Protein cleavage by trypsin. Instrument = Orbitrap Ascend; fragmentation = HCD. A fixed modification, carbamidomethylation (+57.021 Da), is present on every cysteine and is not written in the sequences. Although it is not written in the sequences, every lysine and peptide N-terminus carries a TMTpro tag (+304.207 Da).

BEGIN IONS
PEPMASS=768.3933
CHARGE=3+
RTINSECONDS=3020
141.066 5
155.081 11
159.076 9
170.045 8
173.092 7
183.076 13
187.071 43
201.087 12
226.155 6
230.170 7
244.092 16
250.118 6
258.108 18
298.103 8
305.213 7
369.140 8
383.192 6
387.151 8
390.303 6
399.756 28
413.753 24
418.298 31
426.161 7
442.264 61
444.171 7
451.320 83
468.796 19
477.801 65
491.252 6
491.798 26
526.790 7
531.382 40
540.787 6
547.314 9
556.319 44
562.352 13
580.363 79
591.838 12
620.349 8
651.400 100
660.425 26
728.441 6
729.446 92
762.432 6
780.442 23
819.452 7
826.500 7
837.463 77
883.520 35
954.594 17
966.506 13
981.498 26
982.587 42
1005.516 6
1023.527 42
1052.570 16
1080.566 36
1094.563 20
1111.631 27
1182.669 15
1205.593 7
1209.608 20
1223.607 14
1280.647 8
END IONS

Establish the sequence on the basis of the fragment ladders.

In neutral form, the 3+ precursor at m/z 768.3933 has a mass of 2302.158 Da.

y ions, from the C-terminus, starting at water plus a proton (19.018):
y1 451.320: +432.302 = K(+304.21)
y2 580.363: +129.043 = E
y3 651.400: +71.037 = A
y4 780.442: +129.042 = E
y5 837.463: +57.021 = G
y6 966.506: +129.043 = E
y7 1023.527: +57.021 = G
y8 1094.563: +71.036 = A
y9 1223.607: +129.044 = E
Delta (MH+ - last y): 1079.56 = a gap, not read here

b ions, from the N-terminus, starting at a proton (1.007):
b1 418.298: +417.291 = L/I with the terminal +304.21
b2 531.382: +113.084 = L/I
b3 660.425: +129.043 = E
b(n) 981.498: +321.073 = a gap, not read here
b(n) 1080.566: +99.068 = V
b(n) 1209.608: +129.042 = E
b(n) 1280.647: +71.039 = A

What the steps support is LLE(321.073 Da)VEAGEGEAEK; they leave the rest open. Each L may be isoleucine.

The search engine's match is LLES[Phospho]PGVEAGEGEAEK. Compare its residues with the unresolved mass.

S[Phospho]PG accounts for the 321.073 gap (calc. 321.073).
Peptide mass: 2302.159 Da (calculated).

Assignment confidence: 99%
Peaks accounted for: PG internal at 155.081 | GE-CO internal at 159.076 | EA-CO internal at 173.092 | EA-H2O internal at 183.076 | GE internal at 187.071 | EA internal at 201.087 | GEG internal at 244.092 | EAG internal at 258.108 | cleaved tag at 305.213 | PGVE internal at 383.192 | EAGE internal at 387.151 | a1 at 390.303 | b1 at 418.298 | y1 at 451.320 | b2 at 531.382 | y2-H2O at 562.352 | y2 at 580.363 | y3 at 651.400 | b3 at 660.425 | b4-H3PO4 at 729.446 | y4-H2O at 762.432 | y4 at 780.442 | y5-H2O at 819.452 | b5-H3PO4 at 826.500 | y5 at 837.463 | b6-H3PO4 at 883.520 | y6 at 966.506 | b6 at 981.498 | b7-H3PO4 at 982.587 | y7-H2O at 1005.516 | y7 at 1023.527 | a7 at 1052.570 | b7 at 1080.566 | y8 at 1094.563 | b8-H3PO4 at 1111.631 | b9-H3PO4 at 1182.669 | y9-H2O at 1205.593 | b8 at 1209.608 | y9 at 1223.607 | b9 at 1280.647